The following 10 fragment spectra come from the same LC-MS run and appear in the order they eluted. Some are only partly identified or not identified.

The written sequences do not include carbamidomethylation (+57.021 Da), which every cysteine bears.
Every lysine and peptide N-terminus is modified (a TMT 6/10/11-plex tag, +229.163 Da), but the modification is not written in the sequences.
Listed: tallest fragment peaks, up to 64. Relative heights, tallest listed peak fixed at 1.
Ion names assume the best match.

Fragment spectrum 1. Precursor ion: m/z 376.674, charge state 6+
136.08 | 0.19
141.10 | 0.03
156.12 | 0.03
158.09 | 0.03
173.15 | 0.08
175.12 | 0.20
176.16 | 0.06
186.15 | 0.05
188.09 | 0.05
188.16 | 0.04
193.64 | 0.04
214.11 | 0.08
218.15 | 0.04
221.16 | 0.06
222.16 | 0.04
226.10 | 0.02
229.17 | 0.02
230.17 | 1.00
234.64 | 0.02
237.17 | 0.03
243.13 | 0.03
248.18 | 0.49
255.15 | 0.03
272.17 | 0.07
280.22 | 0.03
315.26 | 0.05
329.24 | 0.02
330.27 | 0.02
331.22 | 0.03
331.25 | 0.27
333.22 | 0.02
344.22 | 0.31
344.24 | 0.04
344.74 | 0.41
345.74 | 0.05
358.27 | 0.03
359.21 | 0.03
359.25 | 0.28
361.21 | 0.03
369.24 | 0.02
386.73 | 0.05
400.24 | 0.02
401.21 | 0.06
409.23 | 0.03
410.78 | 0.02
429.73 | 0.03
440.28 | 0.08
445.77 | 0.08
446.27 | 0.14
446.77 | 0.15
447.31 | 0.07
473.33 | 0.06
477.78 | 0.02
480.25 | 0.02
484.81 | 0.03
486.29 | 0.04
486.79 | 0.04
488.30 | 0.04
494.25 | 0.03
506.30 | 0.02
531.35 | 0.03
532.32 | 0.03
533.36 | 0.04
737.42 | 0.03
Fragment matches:
y1 +R 175.12
y2 +P 272.17
y3 +H 409.23
b1 2+ +R 193.64
b4 2+ +HYN[+0.9840] 401.21
b5 2+ +G 429.73
b6 2+ +E 494.25
y1-NH3 158.09
y2-NH3 255.15
b2-NH3 506.30
immonium Y 136.08
whole tag 230.17
Peptide candidates:
- RHYN[+0.9840]GEAYEDDEHHPR: 0.75
Neutral mass: 2254.000 Da

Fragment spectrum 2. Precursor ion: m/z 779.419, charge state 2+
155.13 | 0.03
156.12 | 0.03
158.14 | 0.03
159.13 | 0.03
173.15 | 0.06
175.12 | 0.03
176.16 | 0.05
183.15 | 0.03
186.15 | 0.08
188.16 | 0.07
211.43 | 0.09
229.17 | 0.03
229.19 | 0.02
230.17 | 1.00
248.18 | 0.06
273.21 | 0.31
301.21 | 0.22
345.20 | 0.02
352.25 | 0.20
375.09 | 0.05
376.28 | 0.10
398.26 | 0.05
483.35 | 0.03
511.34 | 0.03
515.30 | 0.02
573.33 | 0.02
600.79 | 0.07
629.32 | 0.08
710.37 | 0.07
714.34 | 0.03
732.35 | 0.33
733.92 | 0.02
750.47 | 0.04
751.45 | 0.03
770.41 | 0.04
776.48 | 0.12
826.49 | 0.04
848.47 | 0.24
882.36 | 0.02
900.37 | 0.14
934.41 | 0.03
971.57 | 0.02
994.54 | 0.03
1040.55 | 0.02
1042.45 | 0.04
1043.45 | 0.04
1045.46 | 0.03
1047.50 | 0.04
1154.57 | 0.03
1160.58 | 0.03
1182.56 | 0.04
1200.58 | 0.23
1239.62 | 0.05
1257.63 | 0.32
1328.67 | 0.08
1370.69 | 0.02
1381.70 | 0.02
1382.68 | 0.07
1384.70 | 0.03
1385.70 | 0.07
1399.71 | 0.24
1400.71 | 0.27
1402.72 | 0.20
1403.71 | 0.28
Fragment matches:
y1 +K 376.28
y4 +SSC 710.37
y6 +SD[+21.9819] 934.41
y7 +L 1047.50
y8 +I 1160.58
y9 +P 1257.63
y9 2+ 629.32
b1 +A 301.21
b2 +P 398.26
b3 +I 511.34
b6 +LSD[+21.9819] 848.47
b9 +SSC 1182.56
y9-H2O 1239.62
a1 273.21
a3 483.35
a9 1154.57
prec-H2O 2+ 770.41
whole tag 230.17
Peptide candidates:
- APILSDSSCK plus a sodium ion in place of a proton (+21.982 Da), site not determined: 0.90
Neutral mass: 1556.823 Da

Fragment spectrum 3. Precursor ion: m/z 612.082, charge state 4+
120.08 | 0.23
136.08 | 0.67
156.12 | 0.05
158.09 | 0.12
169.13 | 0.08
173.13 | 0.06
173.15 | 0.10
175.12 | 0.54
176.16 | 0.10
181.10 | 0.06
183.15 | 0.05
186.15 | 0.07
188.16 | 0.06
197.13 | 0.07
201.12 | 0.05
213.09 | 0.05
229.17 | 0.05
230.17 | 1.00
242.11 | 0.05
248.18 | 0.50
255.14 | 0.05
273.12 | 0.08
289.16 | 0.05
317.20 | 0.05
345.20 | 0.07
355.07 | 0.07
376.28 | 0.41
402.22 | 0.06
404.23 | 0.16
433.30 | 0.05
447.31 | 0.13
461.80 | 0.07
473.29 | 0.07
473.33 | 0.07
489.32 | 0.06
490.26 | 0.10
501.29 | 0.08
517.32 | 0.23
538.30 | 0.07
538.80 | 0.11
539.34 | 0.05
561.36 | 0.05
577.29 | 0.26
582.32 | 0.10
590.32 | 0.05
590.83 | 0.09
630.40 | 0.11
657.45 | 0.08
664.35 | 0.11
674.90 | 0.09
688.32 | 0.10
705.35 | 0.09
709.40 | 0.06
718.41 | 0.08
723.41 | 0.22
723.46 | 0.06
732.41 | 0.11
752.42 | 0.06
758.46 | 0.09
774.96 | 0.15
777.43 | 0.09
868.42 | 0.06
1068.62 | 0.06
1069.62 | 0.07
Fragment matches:
y1 +R 175.12
y4 +SID 490.26
y5 +S 577.29
y6 +Q 705.35
y7 +Y 868.42
b1 +S 317.20
b2 +S 404.23
b3 +I 517.32
b4 +L 630.40
b5 +Q 758.46
b8 2+ +HER 590.83
b11 2+ +PVS 732.41
y1-NH3 158.09
y2-NH3 273.12
y6-NH3 688.32
b8-NH3 2+ 582.32
b11-H2O 2+ 723.41
a3 489.32
immonium Y 136.08
whole tag 230.17
Peptide candidates:
- SSILQHERPVSIYQSSIDR as its M+1 isotope: 0.99
Mods: only the fixed ones | Calculated monoisotopic mass: 2443.3022 Da | Backbone bonds with an ion: 12 of 18 | Neutral mass: 2444.299 Da (M+1 peak) | Stretches of unproven order: H6-R8, P9-S11, S16-D18

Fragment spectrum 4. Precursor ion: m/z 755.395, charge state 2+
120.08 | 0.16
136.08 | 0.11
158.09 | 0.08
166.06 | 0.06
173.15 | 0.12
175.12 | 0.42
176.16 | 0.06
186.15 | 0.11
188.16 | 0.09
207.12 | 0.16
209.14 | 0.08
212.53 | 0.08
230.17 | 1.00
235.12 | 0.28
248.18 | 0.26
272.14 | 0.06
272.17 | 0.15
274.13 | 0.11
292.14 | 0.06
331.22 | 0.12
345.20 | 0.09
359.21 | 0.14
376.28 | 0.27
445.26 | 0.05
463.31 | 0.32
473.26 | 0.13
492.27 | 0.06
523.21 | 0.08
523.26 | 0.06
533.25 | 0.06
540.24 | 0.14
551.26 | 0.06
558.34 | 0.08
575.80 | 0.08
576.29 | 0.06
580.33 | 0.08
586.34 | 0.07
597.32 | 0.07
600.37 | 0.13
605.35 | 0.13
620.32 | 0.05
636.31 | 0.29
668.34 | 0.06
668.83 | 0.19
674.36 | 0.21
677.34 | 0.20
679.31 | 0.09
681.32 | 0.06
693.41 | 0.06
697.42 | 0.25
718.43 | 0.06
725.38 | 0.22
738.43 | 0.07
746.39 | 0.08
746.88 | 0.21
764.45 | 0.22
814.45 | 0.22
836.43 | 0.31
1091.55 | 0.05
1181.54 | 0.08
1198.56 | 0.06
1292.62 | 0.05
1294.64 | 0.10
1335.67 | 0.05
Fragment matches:
y1 +R 175.12
y6 674.36
y10 2+ 576.29
b1 +E 359.21
b2 +N 473.26
b3 +I 586.34
b5 +ID[+21.9819] 836.43
b10 1335.67
y1-NH3 158.09
y2-NH3 272.14
a1 331.22
a2 445.26
a3 558.34
prec-H2O 2+ 746.39
prec-NH3 2+ 746.88
whole tag 230.17
Peptide candidates:
- ENIIDLSNANR with a sodium ion in place of a proton (+21.982 Da) (unlocalised): 0.90
Neutral mass: 1508.775 Da

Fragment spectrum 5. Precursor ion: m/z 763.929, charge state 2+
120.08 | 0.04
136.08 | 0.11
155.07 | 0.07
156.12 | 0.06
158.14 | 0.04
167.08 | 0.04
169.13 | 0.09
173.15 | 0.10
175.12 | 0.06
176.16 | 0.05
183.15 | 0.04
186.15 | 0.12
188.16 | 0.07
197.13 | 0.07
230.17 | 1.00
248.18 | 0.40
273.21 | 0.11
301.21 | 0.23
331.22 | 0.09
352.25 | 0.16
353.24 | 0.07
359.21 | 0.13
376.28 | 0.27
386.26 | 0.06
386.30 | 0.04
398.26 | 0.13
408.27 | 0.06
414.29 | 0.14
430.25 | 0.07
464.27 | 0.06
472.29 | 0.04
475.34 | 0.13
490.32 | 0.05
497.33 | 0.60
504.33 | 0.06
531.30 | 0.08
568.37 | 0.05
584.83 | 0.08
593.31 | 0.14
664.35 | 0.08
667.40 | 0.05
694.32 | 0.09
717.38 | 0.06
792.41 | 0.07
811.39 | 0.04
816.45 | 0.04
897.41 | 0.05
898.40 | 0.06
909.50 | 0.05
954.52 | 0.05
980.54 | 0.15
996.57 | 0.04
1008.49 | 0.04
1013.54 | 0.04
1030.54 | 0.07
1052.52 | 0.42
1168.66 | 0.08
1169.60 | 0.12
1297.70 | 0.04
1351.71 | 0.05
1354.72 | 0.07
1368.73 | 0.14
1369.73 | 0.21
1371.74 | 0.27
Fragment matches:
y1 +K 376.28
y2 +V 475.34
y6 996.57
y8 +AT 1168.66
y8 2+ 584.83
b1 +E 359.21
b2 +A 430.25
b3 +T 531.30
b4 +W 717.38
b5 +V 816.45
b7 +VD[+21.9819] 1052.52
a1 331.22
whole tag 230.17
Peptide candidates:
- EATWVVDVK, carrying a sodium ion in place of a proton (+21.982 Da) at an undetermined site: 0.90
Neutral mass: 1525.843 Da

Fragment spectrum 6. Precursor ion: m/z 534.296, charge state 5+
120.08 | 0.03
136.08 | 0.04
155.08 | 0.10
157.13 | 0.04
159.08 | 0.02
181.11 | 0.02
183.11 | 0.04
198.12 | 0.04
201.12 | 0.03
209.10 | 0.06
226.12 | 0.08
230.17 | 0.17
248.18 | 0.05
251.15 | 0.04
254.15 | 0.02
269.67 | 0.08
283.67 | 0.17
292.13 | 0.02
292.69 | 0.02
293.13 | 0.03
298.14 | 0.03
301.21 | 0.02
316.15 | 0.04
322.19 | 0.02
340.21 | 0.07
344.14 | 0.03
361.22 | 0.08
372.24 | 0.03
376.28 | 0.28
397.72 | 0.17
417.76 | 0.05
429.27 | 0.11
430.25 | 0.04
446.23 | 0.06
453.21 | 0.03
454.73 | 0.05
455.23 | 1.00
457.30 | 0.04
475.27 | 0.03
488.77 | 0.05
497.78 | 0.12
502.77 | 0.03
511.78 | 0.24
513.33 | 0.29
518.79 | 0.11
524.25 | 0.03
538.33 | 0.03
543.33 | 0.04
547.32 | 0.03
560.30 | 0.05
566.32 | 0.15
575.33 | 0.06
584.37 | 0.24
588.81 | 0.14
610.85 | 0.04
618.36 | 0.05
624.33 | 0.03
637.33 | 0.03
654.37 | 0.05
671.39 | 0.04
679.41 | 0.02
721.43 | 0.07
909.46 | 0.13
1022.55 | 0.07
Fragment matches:
y1 +K 376.28
y2 +H 513.33
y3 +A 584.37
y3 2+ 292.69
y4 +H 721.43
y4 2+ 361.22
y5 2+ +L 417.76
y6 2+ +D 475.27
y7 2+ +S 518.79
y8 2+ +L 575.33
y9 2+ +A 610.85
y10 2+ +S 654.37
b1 +A 301.21
b2 +A 372.24
b3 +G 429.27
b4 +H 566.32
b4 2+ 283.67
b5 +L 679.41
b5 2+ 340.21
b6 2+ +D 397.72
b7 +D 909.46
b7 2+ 455.23
b8 +L 1022.55
b8 2+ 511.78
b9 2+ +P 560.30
b10 2+ +G 588.81
b11 2+ +A 624.33
b7-H2O 2+ 446.23
b8-H2O 2+ 502.77
a4 538.33
internal PG 155.08
internal SA 159.08
internal HA-CO 181.11
internal LS-H2O 183.11
internal LS 201.12
internal HA 209.10
internal PGA 226.12
internal HL 251.15
internal LSD-H2O 298.14
internal LSD 316.15
internal LHA 322.19
internal LDD 344.14
internal SDLH 453.21
whole tag 230.17
Peptide candidates:
- AAGHLDDLPGALSALSDLHAHK: 0.99
Mods: only the fixed ones | Calculated monoisotopic mass: 2666.4546 Da | Backbone bonds with an ion: 21 of 21 | Neutral mass: 2666.444 Da | Stretches of unproven order: none

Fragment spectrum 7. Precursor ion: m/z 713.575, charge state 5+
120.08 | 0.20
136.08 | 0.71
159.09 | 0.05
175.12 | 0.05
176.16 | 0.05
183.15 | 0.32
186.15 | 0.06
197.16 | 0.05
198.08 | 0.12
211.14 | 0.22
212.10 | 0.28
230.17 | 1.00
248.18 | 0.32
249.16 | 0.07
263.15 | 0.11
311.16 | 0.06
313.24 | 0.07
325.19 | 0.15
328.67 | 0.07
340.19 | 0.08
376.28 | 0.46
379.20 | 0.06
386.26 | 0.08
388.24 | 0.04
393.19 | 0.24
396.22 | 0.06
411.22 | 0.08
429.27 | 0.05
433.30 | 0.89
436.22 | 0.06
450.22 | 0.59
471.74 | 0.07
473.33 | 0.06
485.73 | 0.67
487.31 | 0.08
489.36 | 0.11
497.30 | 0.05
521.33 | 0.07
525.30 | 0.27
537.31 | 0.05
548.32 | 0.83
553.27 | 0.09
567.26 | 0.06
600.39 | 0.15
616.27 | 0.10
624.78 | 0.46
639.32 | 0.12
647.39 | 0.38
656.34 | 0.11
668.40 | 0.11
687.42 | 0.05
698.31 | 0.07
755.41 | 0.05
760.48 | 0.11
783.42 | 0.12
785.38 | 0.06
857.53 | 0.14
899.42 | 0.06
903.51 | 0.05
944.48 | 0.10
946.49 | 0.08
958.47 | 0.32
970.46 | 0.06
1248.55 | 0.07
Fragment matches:
y1 +K 376.28
y2 +G 433.30
y3 +D 548.32
y4 +V 647.39
y5 +L 760.48
y6 +P 857.53
y6 2+ 429.27
b2 +GT 388.24
b3 +H 525.30
b3 2+ 263.15
b4 +M 656.34
b4 2+ 328.67
b5 +E 785.38
b5 2+ 393.19
b6 +N 899.42
b6 2+ 450.22
b7 +A 970.46
b7 2+ 485.73
b8 2+ +Y 567.26
b9 +D 1248.55
b9 2+ 624.78
b10 2+ +F 698.31
b12 2+ +YK 958.47
b12 3+ 639.32
b9-NH3 2+ 616.27
a3 497.30
internal PL-CO 183.15
internal PL 211.14
internal YK 521.33
internal FYK 668.40
internal DFYK 783.42
immonium F 120.08
immonium Y 136.08
whole tag 230.17
Peptide candidates:
- GTHMENAYDFYKP[+15.9949]NLASEYPLVDGK as its M+1 isotope: 0.90
Mods: oxidation on P13 | Calculated monoisotopic mass: 3561.8059 Da | Backbone bonds with an ion: 16 of 24 | Neutral mass: 3562.839 Da (M+1 peak) | Stretches of unproven order: G1-T2, Y11-K12, P13-Y19

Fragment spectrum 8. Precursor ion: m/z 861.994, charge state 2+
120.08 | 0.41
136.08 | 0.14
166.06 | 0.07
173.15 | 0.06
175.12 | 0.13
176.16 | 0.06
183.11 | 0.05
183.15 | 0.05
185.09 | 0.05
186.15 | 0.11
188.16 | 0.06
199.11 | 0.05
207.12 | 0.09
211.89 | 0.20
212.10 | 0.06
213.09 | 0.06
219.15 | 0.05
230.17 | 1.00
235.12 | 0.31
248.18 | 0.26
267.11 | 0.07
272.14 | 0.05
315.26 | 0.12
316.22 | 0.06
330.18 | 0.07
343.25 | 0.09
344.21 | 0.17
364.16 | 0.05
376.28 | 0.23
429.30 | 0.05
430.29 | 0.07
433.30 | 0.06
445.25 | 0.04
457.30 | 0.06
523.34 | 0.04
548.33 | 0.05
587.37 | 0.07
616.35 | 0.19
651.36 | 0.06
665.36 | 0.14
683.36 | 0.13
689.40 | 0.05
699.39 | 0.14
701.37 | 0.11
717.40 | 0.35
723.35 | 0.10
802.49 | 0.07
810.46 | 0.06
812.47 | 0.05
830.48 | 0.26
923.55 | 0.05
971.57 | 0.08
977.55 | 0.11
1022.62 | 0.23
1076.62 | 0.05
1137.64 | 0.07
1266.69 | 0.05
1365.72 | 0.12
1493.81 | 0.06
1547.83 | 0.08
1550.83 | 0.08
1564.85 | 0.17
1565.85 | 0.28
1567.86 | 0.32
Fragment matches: nothing assigned
Peptide candidates: not identified
Neutral mass: 1721.973 Da

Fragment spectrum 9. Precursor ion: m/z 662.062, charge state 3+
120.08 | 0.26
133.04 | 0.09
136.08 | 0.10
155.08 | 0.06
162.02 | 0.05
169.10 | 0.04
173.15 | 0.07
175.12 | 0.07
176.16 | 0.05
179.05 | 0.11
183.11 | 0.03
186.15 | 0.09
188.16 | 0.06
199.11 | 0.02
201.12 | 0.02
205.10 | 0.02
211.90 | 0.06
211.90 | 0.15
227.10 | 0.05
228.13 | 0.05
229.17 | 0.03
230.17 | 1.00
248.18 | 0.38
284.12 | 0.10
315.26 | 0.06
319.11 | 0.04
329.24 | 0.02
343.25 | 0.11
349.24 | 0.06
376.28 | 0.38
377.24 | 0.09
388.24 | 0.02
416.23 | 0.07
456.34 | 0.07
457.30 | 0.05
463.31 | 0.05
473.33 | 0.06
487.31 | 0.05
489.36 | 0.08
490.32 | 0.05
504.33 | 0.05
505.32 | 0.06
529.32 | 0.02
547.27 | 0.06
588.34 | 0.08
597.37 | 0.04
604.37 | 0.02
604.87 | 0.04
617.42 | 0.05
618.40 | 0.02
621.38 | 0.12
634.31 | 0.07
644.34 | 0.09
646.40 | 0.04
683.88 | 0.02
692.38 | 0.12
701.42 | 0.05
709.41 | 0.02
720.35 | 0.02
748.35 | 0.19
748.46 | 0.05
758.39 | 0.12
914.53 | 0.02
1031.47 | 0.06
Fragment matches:
y1 +K 376.28
y2 +Q 504.33
y3 +L 617.42
y4 +M 748.46
y6 2+ +KW 646.40
b1 +F 377.24
b2 +L 490.32
b4 +SD 692.38
b7 2+ +KWM 683.88
y2-NH3 487.31
a1 349.24
immonium F 120.08
whole tag 230.17
Peptide candidates:
- FLSDKWMLQK as its M+1 isotope: 0.99
Mods: only the fixed ones | Calculated monoisotopic mass: 1982.1632 Da | Backbone bonds with an ion: 7 of 9 | Neutral mass: 1983.164 Da (M+1 peak) | Stretches of unproven order: S3-D4, K5-W6

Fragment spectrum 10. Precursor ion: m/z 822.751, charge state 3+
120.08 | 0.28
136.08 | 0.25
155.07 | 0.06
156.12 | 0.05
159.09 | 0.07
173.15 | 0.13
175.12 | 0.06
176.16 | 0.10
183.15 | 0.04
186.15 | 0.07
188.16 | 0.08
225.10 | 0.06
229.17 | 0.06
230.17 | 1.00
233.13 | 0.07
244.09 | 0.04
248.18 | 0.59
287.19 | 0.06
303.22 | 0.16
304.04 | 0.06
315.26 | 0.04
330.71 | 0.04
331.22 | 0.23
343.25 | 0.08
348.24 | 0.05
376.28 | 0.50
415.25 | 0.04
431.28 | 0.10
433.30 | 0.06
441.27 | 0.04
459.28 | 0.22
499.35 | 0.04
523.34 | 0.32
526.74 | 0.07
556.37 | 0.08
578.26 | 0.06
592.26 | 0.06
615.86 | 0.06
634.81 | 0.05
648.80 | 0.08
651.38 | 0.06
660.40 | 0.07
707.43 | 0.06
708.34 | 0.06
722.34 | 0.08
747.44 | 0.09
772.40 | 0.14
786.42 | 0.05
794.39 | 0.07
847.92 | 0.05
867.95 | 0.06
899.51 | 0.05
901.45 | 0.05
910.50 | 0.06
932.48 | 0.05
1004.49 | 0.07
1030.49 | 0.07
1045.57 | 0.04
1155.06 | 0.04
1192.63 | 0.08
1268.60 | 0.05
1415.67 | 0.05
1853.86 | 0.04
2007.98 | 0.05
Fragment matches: nothing assigned
Peptide candidates: unknown
Neutral mass: 2465.231 Da

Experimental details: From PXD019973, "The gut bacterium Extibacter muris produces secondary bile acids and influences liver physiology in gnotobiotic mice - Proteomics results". The sample was taken from Mus musculus. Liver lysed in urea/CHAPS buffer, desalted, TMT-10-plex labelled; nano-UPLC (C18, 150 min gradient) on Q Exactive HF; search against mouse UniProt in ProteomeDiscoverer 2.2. Sample conditions: material: liver. The enzyme used for digestion was trypsin. Instrument used: Q Exactive HF.